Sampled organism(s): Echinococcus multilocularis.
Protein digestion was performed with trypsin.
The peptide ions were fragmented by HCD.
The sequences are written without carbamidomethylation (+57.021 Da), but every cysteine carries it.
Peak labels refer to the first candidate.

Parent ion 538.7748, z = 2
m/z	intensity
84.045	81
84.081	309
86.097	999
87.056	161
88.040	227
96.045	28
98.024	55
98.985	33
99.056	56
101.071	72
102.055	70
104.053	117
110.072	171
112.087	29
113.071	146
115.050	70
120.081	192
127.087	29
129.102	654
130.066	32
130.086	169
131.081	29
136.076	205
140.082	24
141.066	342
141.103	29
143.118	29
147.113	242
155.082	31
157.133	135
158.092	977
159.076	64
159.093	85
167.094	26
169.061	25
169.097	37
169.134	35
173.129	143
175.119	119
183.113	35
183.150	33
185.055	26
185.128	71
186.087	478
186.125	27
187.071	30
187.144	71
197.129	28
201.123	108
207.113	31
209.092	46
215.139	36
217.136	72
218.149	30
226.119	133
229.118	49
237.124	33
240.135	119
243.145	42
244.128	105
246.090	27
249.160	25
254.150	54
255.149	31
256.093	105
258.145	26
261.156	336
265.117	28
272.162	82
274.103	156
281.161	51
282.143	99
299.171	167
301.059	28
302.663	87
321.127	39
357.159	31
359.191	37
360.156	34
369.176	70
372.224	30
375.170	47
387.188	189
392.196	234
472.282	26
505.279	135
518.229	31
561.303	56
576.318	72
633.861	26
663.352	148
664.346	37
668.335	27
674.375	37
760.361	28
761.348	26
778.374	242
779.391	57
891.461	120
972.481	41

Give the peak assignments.
147.113 y1 +K | 261.156 y2 +N | 392.196 y3 +M | 505.279 y4 +L | 576.318 y5 +A | 663.352 y6 +S | 778.374 y7 +D | 891.461 y8 +L | 186.087 b2 +NA | 299.171 b3 +L | 129.102 y1-H2O | 130.086 y1-NH3 | 243.145 y2-H2O | 244.128 y2-NH3 | 375.170 y3-NH3 | 760.361 y7-H2O | 761.348 y7-NH3 | 169.061 b2-NH3 | 281.161 b3-H2O | 282.143 b3-NH3 | 87.056 a1 | 158.092 a2 | 131.081 int(SA-CO) | 141.066 int(SA-H2O) | 157.133 int(AL-CO) | 159.076 int(SA) | 185.128 int(AL) | 201.123 int(LD-CO) | 229.118 int(LD) | 246.090 int(MN) | 254.150 int(SAL-H2O) | 256.093 int(DSA-H2O) | 272.162 int(SAL) | 274.103 int(DSA) | 387.188 int(ALDS) | 84.081 K-NH3 immonium | 86.097 L/I immonium | 88.040 D immonium | 104.053 M immonium

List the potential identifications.
NALDSALMNK [99%]

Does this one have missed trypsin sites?
No missed cleavages.

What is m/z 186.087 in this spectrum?
At m/z 186.087: b2, corresponding to the first 2 residues (NA), charge 1+.

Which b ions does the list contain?
b2 and b3.